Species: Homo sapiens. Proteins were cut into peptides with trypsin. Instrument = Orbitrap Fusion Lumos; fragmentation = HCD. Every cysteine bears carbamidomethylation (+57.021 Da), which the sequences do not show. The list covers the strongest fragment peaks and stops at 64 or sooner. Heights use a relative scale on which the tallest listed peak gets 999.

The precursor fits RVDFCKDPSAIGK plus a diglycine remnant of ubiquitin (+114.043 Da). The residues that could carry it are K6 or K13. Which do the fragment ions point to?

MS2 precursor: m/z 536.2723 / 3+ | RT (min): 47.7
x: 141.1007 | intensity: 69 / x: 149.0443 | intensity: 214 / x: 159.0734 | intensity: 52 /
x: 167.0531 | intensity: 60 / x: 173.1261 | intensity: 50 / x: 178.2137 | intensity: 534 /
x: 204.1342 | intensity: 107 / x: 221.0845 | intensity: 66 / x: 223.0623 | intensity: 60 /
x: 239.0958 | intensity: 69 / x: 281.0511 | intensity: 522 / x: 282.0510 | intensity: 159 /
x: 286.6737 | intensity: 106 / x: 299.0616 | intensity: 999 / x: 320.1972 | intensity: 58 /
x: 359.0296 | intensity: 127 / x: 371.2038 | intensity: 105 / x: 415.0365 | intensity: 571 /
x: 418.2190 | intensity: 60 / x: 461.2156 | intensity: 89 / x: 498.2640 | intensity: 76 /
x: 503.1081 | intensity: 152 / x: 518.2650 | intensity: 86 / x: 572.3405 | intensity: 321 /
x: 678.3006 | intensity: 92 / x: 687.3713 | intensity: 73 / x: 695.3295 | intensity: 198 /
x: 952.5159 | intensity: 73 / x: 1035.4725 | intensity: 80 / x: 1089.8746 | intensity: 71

When tested against y2 at 204.1342, y6²⁺ at 286.6737 and y6 at 572.3405, the placement at K6 holds and the placement at K13 does not. K6 is the site: RVDFCK[+114.0429]DPSAIGK.

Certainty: 99%
Marked peaks: 204.1342 -> y2, 572.3405 -> y6, 286.6737 -> y6²⁺, 687.3713 -> y7, 371.2038 -> b3, 518.2650 -> b4, 678.3006 -> b5, 1035.4725 -> b7